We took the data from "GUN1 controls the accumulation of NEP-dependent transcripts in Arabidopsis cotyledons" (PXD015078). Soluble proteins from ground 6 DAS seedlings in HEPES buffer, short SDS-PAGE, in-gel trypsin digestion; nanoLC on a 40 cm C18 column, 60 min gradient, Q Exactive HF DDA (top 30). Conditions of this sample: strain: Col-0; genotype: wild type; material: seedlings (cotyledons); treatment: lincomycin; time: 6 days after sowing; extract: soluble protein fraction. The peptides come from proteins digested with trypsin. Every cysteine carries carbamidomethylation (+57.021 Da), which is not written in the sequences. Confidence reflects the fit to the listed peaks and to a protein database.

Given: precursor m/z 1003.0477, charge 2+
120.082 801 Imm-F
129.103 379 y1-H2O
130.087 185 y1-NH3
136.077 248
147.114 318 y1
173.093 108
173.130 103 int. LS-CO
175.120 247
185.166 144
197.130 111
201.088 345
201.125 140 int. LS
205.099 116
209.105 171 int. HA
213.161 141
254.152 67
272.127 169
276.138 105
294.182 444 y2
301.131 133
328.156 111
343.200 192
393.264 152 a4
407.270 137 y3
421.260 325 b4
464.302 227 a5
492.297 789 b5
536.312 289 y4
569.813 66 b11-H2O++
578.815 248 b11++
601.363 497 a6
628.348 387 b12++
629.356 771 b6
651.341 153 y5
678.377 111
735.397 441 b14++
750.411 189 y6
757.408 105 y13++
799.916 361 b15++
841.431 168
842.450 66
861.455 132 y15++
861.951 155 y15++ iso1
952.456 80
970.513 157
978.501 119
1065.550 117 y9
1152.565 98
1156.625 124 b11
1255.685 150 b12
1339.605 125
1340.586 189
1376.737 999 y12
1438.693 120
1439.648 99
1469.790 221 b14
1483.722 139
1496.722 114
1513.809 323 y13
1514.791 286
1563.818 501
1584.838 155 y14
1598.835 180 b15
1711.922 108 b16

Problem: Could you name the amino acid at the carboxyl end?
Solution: It is lysine (K).

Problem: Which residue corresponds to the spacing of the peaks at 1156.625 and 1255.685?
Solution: The interval measures 99.060 and matches valine (V), residue mass 99.068.

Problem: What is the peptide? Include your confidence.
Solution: LAVHAHPTLSEVVDELFK, 0.99